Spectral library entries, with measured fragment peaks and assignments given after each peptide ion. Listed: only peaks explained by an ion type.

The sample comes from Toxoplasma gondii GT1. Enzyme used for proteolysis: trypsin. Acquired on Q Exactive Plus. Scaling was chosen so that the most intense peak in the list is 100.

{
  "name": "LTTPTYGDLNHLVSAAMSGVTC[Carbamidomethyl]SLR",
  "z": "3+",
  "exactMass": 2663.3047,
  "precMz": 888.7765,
  "peakList": [[187.142, 22, "a2"], [197.127, 51, "b2-H2O"], [199.107, 11, "int. TP"], [215.138, 8, "b2"], [298.175, 47, "b3-H2O"], [375.234, 6, "y3"], [478.273, 5, "int. LNHL"], [535.267, 7, "y4"], [636.312, 28, "y5"], [735.379, 23, "y6"], [792.405, 39, "y7"], [879.434, 88, "y8"], [994.481, 20, "y19++"], [1010.471, 57, "y9"], [1076.013, 8, "y20++"], [1076.516, 22, "b10"], [1081.502, 38, "y10"], [1126.543, 11, "y21++"], [1152.542, 30, "y11"], [1166.053, 9, "y22-H2O++"], [1175.071, 64, "y22++"], [1225.604, 9, "y23++"], [1226.111, 25, "y23++ 13C"], [1239.580, 100, "y12"], [1338.635, 54, "y13"], [1451.732, 28, "y14"], [1588.770, 8, "y15"]]
}
Confidence: secure, 99%

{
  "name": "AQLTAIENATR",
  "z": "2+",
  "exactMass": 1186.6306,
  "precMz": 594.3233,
  "peakList": [[84.045, 6, "imm E-H2O"], [86.097, 42, "imm L/I"], [101.071, 5, "imm Q"], [102.055, 4, "imm E"], [175.119, 26, "y1"], [183.075, 32, "b2-NH3"], [197.128, 5, "int. LT-H2O"], [200.102, 100, "b2"], [215.139, 11, "int. LT"], [313.186, 18, "b3"], [379.195, 5, "y7-NH3++"], [461.248, 11, "y4"], [590.284, 26, "y5"], [703.377, 25, "y6"], [774.408, 46, "y7"], [875.455, 54, "y8"], [988.538, 41, "y9"]]
}
Confidence: secure, 99%